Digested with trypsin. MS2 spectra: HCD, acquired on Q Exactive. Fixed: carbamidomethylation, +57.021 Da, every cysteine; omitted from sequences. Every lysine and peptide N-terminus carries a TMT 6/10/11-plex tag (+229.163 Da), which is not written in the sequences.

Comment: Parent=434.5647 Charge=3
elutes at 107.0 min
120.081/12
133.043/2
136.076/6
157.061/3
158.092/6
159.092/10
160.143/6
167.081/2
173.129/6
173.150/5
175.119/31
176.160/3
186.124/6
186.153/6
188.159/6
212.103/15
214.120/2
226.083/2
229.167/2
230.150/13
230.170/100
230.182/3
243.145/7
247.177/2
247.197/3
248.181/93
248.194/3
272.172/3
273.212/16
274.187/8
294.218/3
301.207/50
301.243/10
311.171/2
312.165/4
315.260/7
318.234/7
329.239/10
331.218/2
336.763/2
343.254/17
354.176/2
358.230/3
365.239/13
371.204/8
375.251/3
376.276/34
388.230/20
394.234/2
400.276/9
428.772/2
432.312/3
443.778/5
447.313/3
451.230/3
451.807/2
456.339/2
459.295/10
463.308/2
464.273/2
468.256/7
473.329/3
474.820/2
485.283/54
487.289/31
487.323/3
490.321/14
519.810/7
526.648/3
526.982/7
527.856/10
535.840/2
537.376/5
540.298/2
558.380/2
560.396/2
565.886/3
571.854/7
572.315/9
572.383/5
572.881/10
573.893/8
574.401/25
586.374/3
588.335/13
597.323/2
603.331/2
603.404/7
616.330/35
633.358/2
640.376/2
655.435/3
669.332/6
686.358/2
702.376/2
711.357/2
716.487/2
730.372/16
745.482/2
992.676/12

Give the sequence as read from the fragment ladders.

Precursor m/z = 434.5647, charge = 3+, neutral mass = 1300.672 Da.

y-ion ladder, read starting at the C-terminus, from H2O plus a proton (19.018):
y1 175.119: +156.101 = R
y2 274.187: +99.068 = V
y3 388.230: +114.043 = N
y4 485.283: +97.053 = P
y5 572.315: +87.032 = S
y6 686.358: +114.043 = N
End of the y ladder to MH+: 615.32 = an open gap

Stepping through the b ions from the N-terminus, beginning from a proton (1.007):
b1 301.207: +300.200 = A with the terminal +229.16
b2 487.289: +186.082 = W
b3 616.330: +129.041 = E
b4 730.372: +114.042 = N

The match is the peptide AWENSPNVR. Its calculated mass is 1300.673 Da.

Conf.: 99%
Identified fragments: 230.170: whole tag; 485.283: y4+; 301.207: b1+; 616.330: b3+; 175.119: y1+; 487.289: b2+; 388.230: y3+; 730.372: b4+; 273.212: a1+; 588.335: a3+; 159.092: imm W; 459.295: a2+; 572.315: y5+; 371.204: y3-NH3+; 274.187: y2+; 468.256: y4-NH3+; 243.145: y4++; 158.092: y1-NH3+; 669.332: y6-NH3+; 311.171: int PNV; 686.358: y6+; 702.376: a4+